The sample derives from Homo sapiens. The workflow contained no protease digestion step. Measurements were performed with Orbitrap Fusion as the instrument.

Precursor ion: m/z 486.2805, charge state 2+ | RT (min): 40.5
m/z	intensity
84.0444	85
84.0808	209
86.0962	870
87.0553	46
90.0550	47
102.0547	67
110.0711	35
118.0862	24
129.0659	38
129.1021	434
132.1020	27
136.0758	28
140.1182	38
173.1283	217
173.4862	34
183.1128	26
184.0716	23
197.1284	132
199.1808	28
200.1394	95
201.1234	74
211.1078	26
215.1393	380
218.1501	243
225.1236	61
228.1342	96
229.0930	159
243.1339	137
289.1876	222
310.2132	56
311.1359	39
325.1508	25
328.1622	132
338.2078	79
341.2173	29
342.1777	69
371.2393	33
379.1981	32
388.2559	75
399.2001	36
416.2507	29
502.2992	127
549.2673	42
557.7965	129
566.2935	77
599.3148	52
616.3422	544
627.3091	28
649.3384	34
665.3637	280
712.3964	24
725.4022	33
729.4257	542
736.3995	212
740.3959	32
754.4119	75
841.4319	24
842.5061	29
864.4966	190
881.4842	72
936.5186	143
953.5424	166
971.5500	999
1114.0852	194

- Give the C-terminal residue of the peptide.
  Alanine [A].

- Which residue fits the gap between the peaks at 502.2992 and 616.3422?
  The gap comes to 114.0430. The residue that fits is asparagine (N), residue mass 114.0429.

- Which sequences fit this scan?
  #1 ELINNVAKA (confidence 0.99)

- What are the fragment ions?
  90.0550: y1
218.1501: y2
289.1876: y3
388.2559: y4
502.2992: y5
616.3422: y6
729.4257: y7
842.5061: y8
243.1339: b2
754.4119: b7
200.1394: y2-H2O
201.1234: y2-NH3
599.3148: y6-NH3
712.3964: y7-NH3
225.1236: b2-H2O
338.2078: b3-H2O
566.2935: b5-H2O
665.3637: b6-H2O
736.3995: b7-H2O
864.4966: b8-H2O
102.0547: a1
215.1393: a2
971.5500: p
228.1342: int(IN)
229.0930: int(NN)
328.1622: int(NNV)
341.2173: int(LIN)
342.1777: int(INN)
399.2001: int(NNVA)
84.0444: immonium E-H2O
84.0808: immonium K-NH3
86.0962: immonium L/I
87.0553: immonium N

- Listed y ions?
  y1, y2, y3, y4, y5, y6, y7 and y8.

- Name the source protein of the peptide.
  ATP synthase F(1) complex subunit beta, mitochondrial (ATP5F1B, P06576), residues 218 to 226.

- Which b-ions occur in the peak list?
  b2 and b7.

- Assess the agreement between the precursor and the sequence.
  Computed m/z 486.2796, giving +1.7 ppm error.